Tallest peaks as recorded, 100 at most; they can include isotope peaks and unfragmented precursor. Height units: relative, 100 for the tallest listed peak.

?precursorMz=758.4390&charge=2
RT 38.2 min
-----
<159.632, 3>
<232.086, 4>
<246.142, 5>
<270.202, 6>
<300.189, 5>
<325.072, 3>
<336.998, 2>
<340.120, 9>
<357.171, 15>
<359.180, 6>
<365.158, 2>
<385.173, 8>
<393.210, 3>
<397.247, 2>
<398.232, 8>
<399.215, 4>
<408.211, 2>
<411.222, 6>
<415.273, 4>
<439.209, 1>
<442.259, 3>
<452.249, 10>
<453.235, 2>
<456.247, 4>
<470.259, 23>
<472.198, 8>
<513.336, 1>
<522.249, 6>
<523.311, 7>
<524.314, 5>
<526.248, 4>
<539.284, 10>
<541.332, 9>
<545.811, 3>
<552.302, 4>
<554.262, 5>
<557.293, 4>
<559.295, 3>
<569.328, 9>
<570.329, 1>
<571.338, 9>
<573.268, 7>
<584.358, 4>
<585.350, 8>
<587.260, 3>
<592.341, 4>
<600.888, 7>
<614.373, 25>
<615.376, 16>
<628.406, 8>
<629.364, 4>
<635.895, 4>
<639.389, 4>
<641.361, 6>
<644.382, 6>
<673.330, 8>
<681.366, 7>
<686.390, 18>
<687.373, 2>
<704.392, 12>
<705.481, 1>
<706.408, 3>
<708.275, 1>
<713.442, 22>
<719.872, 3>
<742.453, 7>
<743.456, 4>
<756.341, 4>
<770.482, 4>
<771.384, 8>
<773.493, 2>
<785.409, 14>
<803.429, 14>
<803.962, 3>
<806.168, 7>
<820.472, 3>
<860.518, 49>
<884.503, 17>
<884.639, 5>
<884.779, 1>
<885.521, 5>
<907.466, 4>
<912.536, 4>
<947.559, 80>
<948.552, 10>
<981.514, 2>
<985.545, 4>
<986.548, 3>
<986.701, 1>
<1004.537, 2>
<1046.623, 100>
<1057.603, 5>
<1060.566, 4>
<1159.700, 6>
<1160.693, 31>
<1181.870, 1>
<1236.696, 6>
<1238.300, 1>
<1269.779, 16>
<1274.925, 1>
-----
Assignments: y5 = 513.34; y6 = 614.37; y7 = 713.44; y8 = 860.52; y9 = 947.56; y10 = 1046.62; y11 = 1159.70; y12++ = 644.38; b3 = 357.17; b4 = 470.26; b5 = 569.33; b7 = 803.43; y11-H2O++ = 571.34; y12-H2O = 1269.78; b4-H2O = 452.25; b4-NH3 = 453.24; b5-NH3 = 552.30; b7-H2O = 785.41; b8-H2O = 884.50; b9-H2O = 985.55; a5 = 541.33; int. LVS = 300.19; b5 iso1 = 570.33; y6 iso1 = 615.38; b9-H2O iso1 = 986.55
Candidates:
  LDQLVSFVTIGVPK, probability 99%
Matched intensity: 55%
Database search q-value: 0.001
Organism: Periconia digitata
Precursor neutral mass: 1514.863 Da
Peptide ends: one end was not made by the enzyme
Residues whose order the peaks leave open: L1-D2, I10-K14

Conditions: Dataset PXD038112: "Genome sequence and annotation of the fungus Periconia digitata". The biological material was derived from Periconia digitata. The enzyme used for digestion was trypsin. Spectra were acquired on timsTOF Pro.